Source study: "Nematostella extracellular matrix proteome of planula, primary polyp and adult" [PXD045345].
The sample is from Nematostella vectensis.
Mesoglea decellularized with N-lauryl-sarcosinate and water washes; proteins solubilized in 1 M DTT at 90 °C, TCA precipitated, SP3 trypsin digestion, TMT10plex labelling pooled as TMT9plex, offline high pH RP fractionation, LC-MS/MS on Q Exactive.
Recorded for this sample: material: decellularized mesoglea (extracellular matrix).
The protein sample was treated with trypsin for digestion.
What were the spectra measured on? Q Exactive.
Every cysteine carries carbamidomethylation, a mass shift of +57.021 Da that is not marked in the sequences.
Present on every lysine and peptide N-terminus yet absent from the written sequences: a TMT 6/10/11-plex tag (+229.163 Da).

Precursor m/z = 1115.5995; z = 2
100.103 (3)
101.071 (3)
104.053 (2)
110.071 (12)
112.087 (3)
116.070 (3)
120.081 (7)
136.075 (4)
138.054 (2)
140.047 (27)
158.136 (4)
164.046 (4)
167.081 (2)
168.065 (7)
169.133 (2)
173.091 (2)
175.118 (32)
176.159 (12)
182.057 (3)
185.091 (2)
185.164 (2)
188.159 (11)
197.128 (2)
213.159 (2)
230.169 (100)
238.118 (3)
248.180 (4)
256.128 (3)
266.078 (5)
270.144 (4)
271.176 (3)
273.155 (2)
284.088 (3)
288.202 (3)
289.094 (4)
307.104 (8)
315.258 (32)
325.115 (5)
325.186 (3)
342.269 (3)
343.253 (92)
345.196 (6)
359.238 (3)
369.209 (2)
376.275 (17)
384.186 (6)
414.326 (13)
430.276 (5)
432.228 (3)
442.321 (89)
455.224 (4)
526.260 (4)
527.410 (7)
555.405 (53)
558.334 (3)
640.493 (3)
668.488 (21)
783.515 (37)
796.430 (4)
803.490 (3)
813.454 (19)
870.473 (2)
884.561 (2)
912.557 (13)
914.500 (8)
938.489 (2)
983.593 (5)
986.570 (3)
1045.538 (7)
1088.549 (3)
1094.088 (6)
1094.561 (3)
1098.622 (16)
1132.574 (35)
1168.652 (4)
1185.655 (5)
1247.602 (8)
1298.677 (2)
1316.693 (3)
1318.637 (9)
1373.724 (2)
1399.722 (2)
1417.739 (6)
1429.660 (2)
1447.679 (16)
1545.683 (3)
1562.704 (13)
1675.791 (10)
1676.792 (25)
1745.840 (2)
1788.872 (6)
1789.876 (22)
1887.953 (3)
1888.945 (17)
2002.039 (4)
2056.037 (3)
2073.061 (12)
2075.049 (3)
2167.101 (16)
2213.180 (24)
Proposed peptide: LVILDEADSMTPSAQAALR
Conf.: confident, 99%
Monoisotopic mass: 2229.1878 Da
Intensity explained: 69%
Protein: Replication factor C subunit 4 (NEMVEDRAFT_v1g166761, A7S5R5)
Stretches of unproven order: P12-A14
Ion assignments: y1 = 175.118 | y2 = 288.202 | y3 = 359.238 | y4 = 430.276 | y5 = 558.334 | y8 = 813.454 | y9 = 914.500 | y10 = 1045.538 | y11 = 1132.574 | y12 = 1247.602 | y13 = 1318.637 | y14 = 1447.679 | y15 = 1562.704 | y16 = 1675.791 | y17 = 1788.872 | y18 = 1887.953 | b1 = 343.253 | b2 = 442.321 | b3 = 555.405 | b4 = 668.488 | b5 = 783.515 | b6 = 912.557 | b7 = 983.593 | b8 = 1098.622 | b9 = 1185.655 | b10 = 1316.693 | b11 = 1417.739 | y2-17 = 271.176 | y8-17 = 796.430 | y14-18 = 1429.660 | y15-17 = 1545.683 | b10-18 = 1298.677 | b11-18 = 1399.722 | a1 = 315.258 | a2 = 414.326 | a3 = 527.410 | a4 = 640.493 | a6 = 884.561 | internal-PS-18 = 167.081 | internal-PS = 185.091 | internal-VI-28 = 185.164 | internal-VI = 213.159 | internal-PSA-18 = 238.118 | internal-PSA = 256.128 | internal-PSAQ = 384.186 | internal-PSAQA = 455.224 | internal-PSAQAA = 526.260 | imm Q = 101.071 | imm M = 104.053 | imm R-17 = 112.087 | whole tag = 230.169